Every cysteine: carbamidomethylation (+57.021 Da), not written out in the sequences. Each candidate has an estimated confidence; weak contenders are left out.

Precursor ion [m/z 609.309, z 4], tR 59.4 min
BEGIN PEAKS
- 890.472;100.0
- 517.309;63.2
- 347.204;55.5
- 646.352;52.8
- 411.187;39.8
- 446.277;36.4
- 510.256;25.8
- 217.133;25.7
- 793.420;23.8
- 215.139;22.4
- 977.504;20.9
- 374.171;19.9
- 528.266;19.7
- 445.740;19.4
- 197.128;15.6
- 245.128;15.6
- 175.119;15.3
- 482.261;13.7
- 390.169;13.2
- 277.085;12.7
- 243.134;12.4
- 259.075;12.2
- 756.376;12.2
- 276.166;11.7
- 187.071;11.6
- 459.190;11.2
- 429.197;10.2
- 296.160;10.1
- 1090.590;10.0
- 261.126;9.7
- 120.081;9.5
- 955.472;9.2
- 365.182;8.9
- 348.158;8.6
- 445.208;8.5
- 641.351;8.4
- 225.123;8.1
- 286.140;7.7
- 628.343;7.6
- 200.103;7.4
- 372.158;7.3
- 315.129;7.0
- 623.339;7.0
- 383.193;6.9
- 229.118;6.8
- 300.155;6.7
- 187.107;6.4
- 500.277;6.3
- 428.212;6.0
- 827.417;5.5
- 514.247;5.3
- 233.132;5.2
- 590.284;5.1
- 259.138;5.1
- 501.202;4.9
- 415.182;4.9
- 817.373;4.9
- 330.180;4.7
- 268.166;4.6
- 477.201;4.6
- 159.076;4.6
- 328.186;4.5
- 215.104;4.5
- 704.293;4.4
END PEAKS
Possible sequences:
* ELADVLDAQIEM(ox)LSPFEAVATR (confident, 99%)
Modifications: oxidation on M12 | Cleavages seen: 16 of 21 | Protein match: HAUS augmin-like complex subunit 8 (HAUS8, Q9BT25) | Protein positions: 207-228 | Species: Homo sapiens | Stretches of unproven order: E1-L2, A3-D4, I10-M12, A18-V19
Annotated peaks: 120.08: immonium F; 159.08: int(AD-CO); 175.12: y1; 187.07: int(AD); 187.11: int(DV-CO); 200.10: int(AQ); 215.10: int(DV); 215.14: a2; 217.13: int(PF-CO); 225.12: b2-H2O; 229.12: int(LD); 233.13: int(M(ox)L-CO); 243.13: b2; 245.13: int(PF); 259.08: int(EM(ox)-H2O); 259.14: y2-NH3; 261.13: int(M(ox)L); 276.17: y2; 277.09: int(EM(ox)); 286.14: int(ADV); 296.16: b3-H2O; 300.16: int(LAD); 315.13: int(DAQ); 328.19: int(DVL); 330.18: y3-NH3; 347.20: y3; 348.16: int(M(ox)LS); 372.16: int(IEM(ox)-H2O); 374.17: int(PFE); 390.17: int(IEM(ox)); 411.19: b4-H2O; 428.21: int(LDAQ); 429.20: b4; 445.21: int(M(ox)LSP); 445.74: y8^2+; 477.20: int(EM(ox)LS); 510.26: b5-H2O; 517.31: y5; 528.27: b5; 623.34: b6-H2O; 628.34: y6-H2O; 641.35: b6; 646.35: y6; 756.38: b7; 793.42: y7; 827.42: b8; 890.47: y8; 955.47: b9; 977.50: y9; 1090.59: y10

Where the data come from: organism=Homo sapiens. Digestion protease: trypsin. The technique used to fragment the peptides was HCD.